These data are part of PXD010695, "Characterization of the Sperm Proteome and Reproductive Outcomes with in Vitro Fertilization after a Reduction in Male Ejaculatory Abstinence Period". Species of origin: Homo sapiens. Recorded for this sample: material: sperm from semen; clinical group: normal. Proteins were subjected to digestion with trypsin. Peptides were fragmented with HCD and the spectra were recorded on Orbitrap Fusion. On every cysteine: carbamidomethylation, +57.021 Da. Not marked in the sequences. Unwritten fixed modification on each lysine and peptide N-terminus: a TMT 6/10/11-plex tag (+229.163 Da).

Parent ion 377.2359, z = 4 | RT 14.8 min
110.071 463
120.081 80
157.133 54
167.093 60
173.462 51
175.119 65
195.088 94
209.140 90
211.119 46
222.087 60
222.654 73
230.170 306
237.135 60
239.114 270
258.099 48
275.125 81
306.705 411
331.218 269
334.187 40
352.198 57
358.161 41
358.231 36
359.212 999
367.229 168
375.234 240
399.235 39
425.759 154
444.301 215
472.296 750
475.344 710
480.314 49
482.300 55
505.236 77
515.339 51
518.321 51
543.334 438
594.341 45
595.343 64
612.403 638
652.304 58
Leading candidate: EIAITHHVK
ID confidence: 99%
Explained intensity: 84% | Bond coverage: 7 of 8 | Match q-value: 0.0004 | Species: Homo sapiens | Precursor neutral mass: 1504.914 Da | Order not shown by the fragments: V8-K9
Assigned peaks:
y2 475.344
y3 612.403
y3^2 306.705
y4^2 375.234
y5^2 425.759
y6^2 482.300
b1 359.212
b2 472.296
b3 543.334
a1 331.218
a2 444.301
a3 515.339
internal HV-28 209.140
internal TH-28 211.119
internal HV 237.135
internal TH 239.114
internal HH 275.125
internal ITH-18 334.187
internal ITH 352.198
imm. H 110.071
cleaved tag 230.170